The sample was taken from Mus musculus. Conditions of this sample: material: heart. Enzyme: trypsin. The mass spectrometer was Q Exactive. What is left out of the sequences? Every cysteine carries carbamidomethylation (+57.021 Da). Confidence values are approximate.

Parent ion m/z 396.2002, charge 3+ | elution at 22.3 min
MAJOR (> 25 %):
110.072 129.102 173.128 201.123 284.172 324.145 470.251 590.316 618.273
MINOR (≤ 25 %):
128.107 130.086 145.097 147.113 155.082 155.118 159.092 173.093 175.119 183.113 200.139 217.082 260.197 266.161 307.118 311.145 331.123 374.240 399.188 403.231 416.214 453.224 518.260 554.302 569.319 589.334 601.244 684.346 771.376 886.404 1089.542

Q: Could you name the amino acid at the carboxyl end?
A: That is lysine (K).

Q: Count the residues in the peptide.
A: 10 residues in total.

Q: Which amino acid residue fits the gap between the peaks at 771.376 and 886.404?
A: The match is aspartate (D): gap 115.028, residue mass 115.027.

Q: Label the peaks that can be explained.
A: 147.113 (y1 +K), 284.172 (y2 +H), 470.251 (y3 +W), 569.319 (y4 +V), 684.346 (y5 +D), 771.376 (y6 +S), 886.404 (y7 +D), 200.139 (b2 +KA), 416.214 (b4 +TD), 618.273 (b6 +SD), 129.102 (y1-H2O), 130.086 (y1-NH3), 266.161 (y2-H2O), 453.224 (y3-NH3), 183.113 (b2-NH3), 399.188 (b4-NH3), 601.244 (b6-NH3), 145.097 (int(AT-CO)), 155.082 (int(AT-H2O)), 173.093 (int(AT)), 217.082 (int(TD)), 324.145 (int(WH)), 110.072 (imm. H), 159.092 (imm. W)

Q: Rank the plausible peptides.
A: KATDSDVWHK, secure

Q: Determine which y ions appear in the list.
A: y1, y2, y3, y4, y5, y6 and y7.

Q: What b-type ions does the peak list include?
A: b2, b4 and b6.